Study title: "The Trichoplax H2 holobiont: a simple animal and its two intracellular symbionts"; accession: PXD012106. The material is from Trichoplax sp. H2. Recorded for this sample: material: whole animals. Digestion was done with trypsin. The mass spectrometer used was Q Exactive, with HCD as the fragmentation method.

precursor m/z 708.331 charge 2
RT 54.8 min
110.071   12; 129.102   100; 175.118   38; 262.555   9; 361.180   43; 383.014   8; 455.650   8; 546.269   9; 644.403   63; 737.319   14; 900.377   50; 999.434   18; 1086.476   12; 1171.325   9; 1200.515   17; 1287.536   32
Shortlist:
1. KSNSVYFNDGER [very high, 99%]
Modifications: none
Monoisotopic mass: 1414.6477 Da
Share of listed intensity explained: 51%
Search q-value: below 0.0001
Protein: Anoctamin (TRIADDRAFT_54261, B3RRJ5)
Position in protein: 90-101
Neutral mass: 1414.647 Da
Residues the ladder does not order: F7-D9, G10-E11
Peak labels:
175.118	y1
361.180	y3
737.319	y6
900.377	y7
999.434	y8
1086.476	y9
1200.515	y10
1287.536	y11